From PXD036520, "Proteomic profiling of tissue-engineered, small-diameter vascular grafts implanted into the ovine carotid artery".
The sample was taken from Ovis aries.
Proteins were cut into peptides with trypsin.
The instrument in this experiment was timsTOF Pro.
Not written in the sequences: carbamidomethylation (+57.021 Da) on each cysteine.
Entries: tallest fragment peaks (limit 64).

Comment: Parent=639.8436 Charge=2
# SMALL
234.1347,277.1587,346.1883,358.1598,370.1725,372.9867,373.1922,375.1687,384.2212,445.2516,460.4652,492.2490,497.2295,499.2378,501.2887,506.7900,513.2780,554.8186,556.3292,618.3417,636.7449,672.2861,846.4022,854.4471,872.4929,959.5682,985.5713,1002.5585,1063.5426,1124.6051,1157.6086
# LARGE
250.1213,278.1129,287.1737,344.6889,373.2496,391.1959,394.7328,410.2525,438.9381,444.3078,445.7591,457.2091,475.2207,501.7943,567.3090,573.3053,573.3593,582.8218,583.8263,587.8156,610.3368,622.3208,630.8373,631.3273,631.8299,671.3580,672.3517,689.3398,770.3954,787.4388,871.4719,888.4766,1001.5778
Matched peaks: {"a2": 250.1213, "b2": 278.1129, "y5 2+": 344.6889, "int(DEL)": 358.1598, "b3": 391.1959, "y3": 444.3078, "b4-NH3": 475.2207, "b4": 492.2490, "y8 2+": 501.2887, "b5-H2O": 573.3053, "y9 2+": 582.8218, "p-H2O 2+": 630.8373, "p-NH3 2+": 631.3273, "y6": 787.4388, "y7": 888.4766, "y8": 1001.5778}
Candidate sequences:
1. NYITVDELRR (99%)
Mods: none | Precursor error: -0.1 ppm | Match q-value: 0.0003 | Order not fixed by the main ion series: D6-E7, L8-R10